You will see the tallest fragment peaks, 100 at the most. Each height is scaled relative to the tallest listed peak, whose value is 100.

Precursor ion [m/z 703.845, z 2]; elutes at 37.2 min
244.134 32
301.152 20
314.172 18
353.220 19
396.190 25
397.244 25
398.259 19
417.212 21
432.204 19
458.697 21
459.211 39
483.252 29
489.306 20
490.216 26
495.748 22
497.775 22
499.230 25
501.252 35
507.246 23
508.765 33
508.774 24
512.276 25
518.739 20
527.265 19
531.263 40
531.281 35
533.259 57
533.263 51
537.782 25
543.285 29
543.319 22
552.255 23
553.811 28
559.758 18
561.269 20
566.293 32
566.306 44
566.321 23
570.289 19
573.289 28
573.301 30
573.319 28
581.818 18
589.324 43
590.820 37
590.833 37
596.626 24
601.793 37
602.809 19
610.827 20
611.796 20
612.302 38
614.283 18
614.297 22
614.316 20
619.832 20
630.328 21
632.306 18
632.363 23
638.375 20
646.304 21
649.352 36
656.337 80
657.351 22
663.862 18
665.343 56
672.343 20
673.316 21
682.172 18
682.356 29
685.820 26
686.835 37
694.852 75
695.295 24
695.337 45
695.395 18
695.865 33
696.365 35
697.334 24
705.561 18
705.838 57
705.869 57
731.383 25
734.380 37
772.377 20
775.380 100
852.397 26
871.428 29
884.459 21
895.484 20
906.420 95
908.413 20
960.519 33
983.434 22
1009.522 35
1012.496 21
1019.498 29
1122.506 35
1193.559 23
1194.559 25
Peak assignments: {"y5": 589.324, "y7 +AD": 775.380, "y8 +M": 906.420, "b6": 632.306, "y4-NH3": 501.252, "y10-H2O(2+)": 552.255, "b5-H2O": 483.252, "b6-H2O": 614.297, "p-NH3(2+)": 695.337}
Ranked matches:
1. TIASQMADAELEK: 90%
Monoisotopic mass: 1405.6759 Da; Intensity explained: 14%; From protein: DNA topoisomerase 1 (topA, A0AA95HR12); Protein positions: 363-375; Taxon: Phocaeicola dorei; Precursor neutral mass: 1405.675 Da; Stretches of unproven order: T1-Q5, A7-D8, A9-K13

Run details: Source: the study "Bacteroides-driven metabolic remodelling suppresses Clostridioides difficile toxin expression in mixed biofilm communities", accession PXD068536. The sample material stems from Phocaeicola dorei CL02T00C15. The study asks how Bacteroides species change Clostridioides difficile toxin expression in mixed biofilms. Proteomics compares Phocaeicola (Bacteroides) dorei biofilms grown alone with biofilms co-cultured with C. difficile, three biological replicates each. Recorded for this sample: strain: CL02T00C15; medium: SAB+ broth. Digested with trypsin. The spectra were recorded on timsTOF Pro.